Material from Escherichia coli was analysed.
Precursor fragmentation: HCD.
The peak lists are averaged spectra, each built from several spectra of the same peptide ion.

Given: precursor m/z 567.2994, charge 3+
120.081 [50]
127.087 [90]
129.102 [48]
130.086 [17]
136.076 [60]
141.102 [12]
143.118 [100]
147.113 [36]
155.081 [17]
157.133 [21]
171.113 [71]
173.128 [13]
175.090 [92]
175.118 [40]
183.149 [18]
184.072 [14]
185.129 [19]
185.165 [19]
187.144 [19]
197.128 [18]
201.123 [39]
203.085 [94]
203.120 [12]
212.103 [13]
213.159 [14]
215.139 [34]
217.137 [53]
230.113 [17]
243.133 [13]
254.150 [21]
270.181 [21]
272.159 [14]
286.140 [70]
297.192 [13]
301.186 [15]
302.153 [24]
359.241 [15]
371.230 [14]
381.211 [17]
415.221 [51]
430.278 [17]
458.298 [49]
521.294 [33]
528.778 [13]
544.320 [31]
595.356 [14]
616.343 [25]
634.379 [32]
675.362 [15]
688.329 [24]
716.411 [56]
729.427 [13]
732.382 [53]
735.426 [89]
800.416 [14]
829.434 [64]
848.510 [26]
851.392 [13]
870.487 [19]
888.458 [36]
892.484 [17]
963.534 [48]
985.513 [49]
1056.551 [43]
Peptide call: AMVAGTLAN(deam)FQHPTLK [near certain]
Mods: deamidation on N9
Monoisotopic mass: 1698.8763 Da
Matched intensity: 29%
Order not fixed by the main ion series: A1-M2, A4-L7, F10-Q11, P13-L15
Peak identities: 203.085: b(2), 175.090: a(2), 120.081: Imm-F, 458.298: y(4), 985.513: y(8), 129.102: y(1)-H2O, 1056.551: y(9), 147.113: y(1), 302.153: b(3), 254.150: int(GTL-H2O), 870.487: y(7), 230.113: int(AGT), 130.086: y(1)-NH3, 595.356: y(5), 272.159: int(GTL), 528.778: y(9)²⁺, 212.103: int(AGT-H2O)